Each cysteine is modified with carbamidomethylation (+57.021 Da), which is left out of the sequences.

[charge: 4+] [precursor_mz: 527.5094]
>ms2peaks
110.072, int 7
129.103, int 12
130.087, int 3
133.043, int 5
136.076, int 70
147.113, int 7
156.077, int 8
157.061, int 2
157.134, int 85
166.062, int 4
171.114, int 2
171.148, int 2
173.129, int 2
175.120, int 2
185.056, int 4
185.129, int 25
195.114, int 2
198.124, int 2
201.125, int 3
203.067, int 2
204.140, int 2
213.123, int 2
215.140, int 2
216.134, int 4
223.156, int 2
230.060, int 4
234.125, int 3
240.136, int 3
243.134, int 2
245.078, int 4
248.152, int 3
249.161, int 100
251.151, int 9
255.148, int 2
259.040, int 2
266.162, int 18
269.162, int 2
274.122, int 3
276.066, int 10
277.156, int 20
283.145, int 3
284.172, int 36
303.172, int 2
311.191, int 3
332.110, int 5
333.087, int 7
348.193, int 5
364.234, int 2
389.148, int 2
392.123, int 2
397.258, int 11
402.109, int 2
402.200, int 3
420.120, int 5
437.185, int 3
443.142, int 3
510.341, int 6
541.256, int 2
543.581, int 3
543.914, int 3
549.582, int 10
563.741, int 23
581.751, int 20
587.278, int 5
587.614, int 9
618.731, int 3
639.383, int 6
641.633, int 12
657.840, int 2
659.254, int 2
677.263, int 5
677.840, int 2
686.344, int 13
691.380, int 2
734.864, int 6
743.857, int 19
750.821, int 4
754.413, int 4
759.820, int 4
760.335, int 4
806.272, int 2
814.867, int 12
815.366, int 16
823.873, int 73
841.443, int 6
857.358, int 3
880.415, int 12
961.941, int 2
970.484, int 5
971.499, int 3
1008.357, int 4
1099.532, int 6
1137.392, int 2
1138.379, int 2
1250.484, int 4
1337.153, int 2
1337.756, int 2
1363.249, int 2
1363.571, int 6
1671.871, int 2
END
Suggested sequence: ALYICDGSKEESDEIIHK (prob. 0.99)
Chemical formula: C90H143N23O33S; Share of listed intensity explained: 79%; Cleavages seen: 14 of 17; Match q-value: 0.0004; Neutral mass: 2106.008 Da
Annotation:
| m/z | ion |
|---|---|
| 110.072 | immonium H |
| 129.103 | y1-H2O |
| 130.087 | y1-NH3 |
| 133.043 | immonium C(cam) |
| 136.076 | immonium Y |
| 147.113 | y1 |
| 157.134 | a2 |
| 185.056 | internal SD-H2O |
| 185.129 | b2 |
| 198.124 | internal SK-H2O |
| 203.067 | internal SD |
| 215.140 | internal EI-CO |
| 216.134 | internal SK |
| 223.156 | internal IH-CO |
| 243.134 | internal EI |
| 245.078 | internal DE |
| 249.161 | internal LY-CO |
| 251.151 | internal IH |
| 266.162 | y2-H2O |
| 274.122 | internal IC |
| 276.066 | internal CD |
| 277.156 | internal LY |
| 284.172 | y2 |
| 311.191 | y5-H2O²⁺ |
| 332.110 | internal ESD |
| 333.087 | internal CDG |
| 348.193 | b3 |
| 364.234 | internal IIH |
| 389.148 | internal ICD |
| 397.258 | y3 |
| 402.200 | internal GSKE |
| 420.120 | internal CDGS |
| 437.185 | internal YIC |
| 510.341 | y4 |
| 549.582 | y14³⁺ |
| 587.278 | y15³⁺ |
| 587.614 | y15³⁺+i |
| 639.383 | y5 |
| 641.633 | y16³⁺ |
| 686.344 | y12²⁺ |
| 743.857 | y13²⁺ |
| 754.413 | y6 |
| 814.867 | y14-H2O²⁺ |
| 815.366 | y14-NH3²⁺ |
| 823.873 | y14²⁺ |
| 841.443 | y7 |
| 880.415 | y15²⁺ |
| 961.941 | y16²⁺ |
| 970.484 | y8 |
| 1099.532 | y9 |

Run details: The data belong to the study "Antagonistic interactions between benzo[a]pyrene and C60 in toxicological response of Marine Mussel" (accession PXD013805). Sample species: Mytilus galloprovincialis. Conditions of this sample: material: digestive gland. Digestion of the proteins employed trypsin. Acquisition was done on LTQ Orbitrap Velos.